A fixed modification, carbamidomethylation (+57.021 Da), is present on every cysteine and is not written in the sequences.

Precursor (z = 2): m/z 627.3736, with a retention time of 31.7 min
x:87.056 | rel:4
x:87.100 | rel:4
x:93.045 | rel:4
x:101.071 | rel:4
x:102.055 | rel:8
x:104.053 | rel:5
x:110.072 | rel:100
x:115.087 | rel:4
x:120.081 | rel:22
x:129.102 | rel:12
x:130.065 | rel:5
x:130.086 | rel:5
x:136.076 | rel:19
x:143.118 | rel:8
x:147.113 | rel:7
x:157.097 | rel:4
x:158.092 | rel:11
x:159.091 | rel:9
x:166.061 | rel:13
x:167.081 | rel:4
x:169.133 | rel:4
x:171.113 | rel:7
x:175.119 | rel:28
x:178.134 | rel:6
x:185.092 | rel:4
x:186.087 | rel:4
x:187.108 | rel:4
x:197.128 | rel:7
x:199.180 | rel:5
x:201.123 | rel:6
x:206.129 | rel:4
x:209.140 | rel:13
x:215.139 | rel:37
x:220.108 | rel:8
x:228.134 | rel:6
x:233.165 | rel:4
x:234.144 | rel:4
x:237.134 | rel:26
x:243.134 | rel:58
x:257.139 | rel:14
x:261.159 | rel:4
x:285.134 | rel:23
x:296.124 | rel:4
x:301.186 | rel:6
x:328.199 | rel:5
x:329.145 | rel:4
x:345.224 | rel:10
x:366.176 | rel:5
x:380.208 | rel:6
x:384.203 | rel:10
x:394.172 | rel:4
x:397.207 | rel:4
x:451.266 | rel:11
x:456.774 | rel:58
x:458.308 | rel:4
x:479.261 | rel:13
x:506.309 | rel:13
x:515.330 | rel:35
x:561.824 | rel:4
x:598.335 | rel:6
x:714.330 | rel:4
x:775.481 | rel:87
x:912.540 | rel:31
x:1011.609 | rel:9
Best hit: LEVHFLGIGIR - 99%
Modifications: none
Molecular formula: C59H96N16O14
Error: +2.8 ppm
Explained intensity: 77%
Backbone bonds with an ion: 7 of 10
Residues whose order the peaks leave open: L1-E2, F5-L6, G9-I10
Explained peaks:
* 175.119 = y1
* 345.224 = y3
* 458.308 = y4
* 515.330 = y5
* 775.481 = y7
* 912.540 = y8
* 456.774 = y8++
* 1011.609 = y9
* 506.309 = y9++
* 243.134 = b2
* 479.261 = b4
* 158.092 = y1-NH3
* 328.199 = y3-NH3
* 561.824 = y10-H2O++
* 215.139 = a2
* 451.266 = a4
* 143.118 = int. LG-CO
* 171.113 = int. LG
* 209.140 = int. VH-CO
* 228.134 = int. GIG
* 233.165 = int. FL-CO
* 237.134 = int. VH
* 257.139 = int. HF-CO
* 261.159 = int. FL
* 285.134 = int. HF
* 366.176 = int. EVH
* 384.203 = int. VHF
* 102.055 = imm. E
* 110.072 = imm. H
* 120.081 = imm. F

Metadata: Proteins were proteolysed with trypsin. Note that the data were acquired on Q Exactive with HCD fragmentation.